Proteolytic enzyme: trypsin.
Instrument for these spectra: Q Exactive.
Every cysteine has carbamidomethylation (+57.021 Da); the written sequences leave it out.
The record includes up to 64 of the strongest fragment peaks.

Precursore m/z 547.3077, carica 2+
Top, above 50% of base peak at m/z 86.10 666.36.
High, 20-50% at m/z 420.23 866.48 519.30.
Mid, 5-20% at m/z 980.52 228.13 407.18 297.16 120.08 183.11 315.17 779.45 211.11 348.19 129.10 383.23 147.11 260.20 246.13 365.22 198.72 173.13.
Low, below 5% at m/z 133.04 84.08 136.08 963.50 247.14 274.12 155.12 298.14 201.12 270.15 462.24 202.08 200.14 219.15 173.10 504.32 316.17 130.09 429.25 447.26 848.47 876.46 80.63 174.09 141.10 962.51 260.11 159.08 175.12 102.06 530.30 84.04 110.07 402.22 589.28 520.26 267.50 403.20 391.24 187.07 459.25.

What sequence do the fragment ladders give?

Precursor m/z 547.3077 at 2+ works out to 1092.601 Da neutral mass.

y-ion series, C-terminus onward, starting at 19.018 (water plus a proton):
y1 147.11: +128.09 = K
y2 260.20: +113.09 = L/I
y3 420.23: +160.03 = C(+57.02)
y4 519.30: +99.07 = V
y5 666.36: +147.06 = F
y6 779.45: +113.09 = L/I
y7 866.48: +87.03 = S
y8 980.52: +114.04 = N
Subtract the last y ion from the whole peptide (MH+): 113.09 = L/I

Take a proton (1.007) as the start and read the b series from the N-terminus:
b2 228.13: +227.12 = tentatively A + R, or L/I + N, or Q + V, order unknown
b3 315.17: +87.04 = S

The match is INSIFVCLK (calculated mass 1092.600 Da). The steps do not tell L from I, so the letters chosen there are not shown by the ladders.

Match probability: 0.99
Interpreted peaks: Imm-K-NH3 at 84.08; Imm-L/I at 86.10; Imm-F at 120.08; y1-H2O at 129.10; y1-NH3 at 130.09; Imm-C(cam) at 133.04; y1 at 147.11; internal-SI-CO at 173.13; internal-NS-CO at 174.09; internal-SI-H2O at 183.11; a2 at 200.14; internal-SI at 201.12; internal-NS at 202.08; b2-NH3 at 211.11; internal-FV-CO at 219.15; b2 at 228.13; internal-CL-CO at 246.13; internal-FV at 247.14; internal-VC at 260.11; y2 at 260.20; internal-CL at 274.12; b3-H2O at 297.16; b3-NH3 at 298.14; b3 at 315.17; internal-SIF at 348.19; y3-H2O at 402.22; y3-NH3 at 403.20; internal-FVC at 407.18; y3 at 420.23; internal-SIFV at 447.26; internal-NSIF at 462.24; y4 at 519.30; internal-IFVC at 520.26; y5 at 666.36; y6 at 779.45; y7-H2O at 848.47; y7 at 866.48; y8-H2O at 962.51; y8-NH3 at 963.50; y8 at 980.52